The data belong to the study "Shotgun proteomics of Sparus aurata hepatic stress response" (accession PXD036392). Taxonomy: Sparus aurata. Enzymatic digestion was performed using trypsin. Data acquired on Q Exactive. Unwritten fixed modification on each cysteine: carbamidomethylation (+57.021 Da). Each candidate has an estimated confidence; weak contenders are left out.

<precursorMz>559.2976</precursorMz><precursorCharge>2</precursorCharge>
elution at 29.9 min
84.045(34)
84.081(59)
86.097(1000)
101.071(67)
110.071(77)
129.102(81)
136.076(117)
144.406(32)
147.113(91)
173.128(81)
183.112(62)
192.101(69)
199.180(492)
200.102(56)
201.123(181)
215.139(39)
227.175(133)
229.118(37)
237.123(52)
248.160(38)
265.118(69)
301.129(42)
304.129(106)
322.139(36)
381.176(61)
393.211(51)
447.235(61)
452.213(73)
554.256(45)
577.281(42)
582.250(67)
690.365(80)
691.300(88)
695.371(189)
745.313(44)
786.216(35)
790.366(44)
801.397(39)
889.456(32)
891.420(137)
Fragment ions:
147.113	y_1
447.235	y_3
691.300	y_5
790.366	y_6
891.420	y_7
227.175	b_2
129.102	y_1-H2O
199.180	a_2
173.128	internal-TV-CO
183.112	internal-TV-H2O
201.123	internal-TV
215.139	internal-IT
229.118	internal-VE
301.129	internal-HY
84.045	immonium E-H2O
84.081	immonium K-NH3
86.097	immonium L/I
110.071	immonium H
136.076	immonium Y
Candidate: IITVEDHYK
Confidence: almost certain, 99%
Precursor error: -0.8 ppm | Matched intensity: 69% | Bond coverage: 5 of 8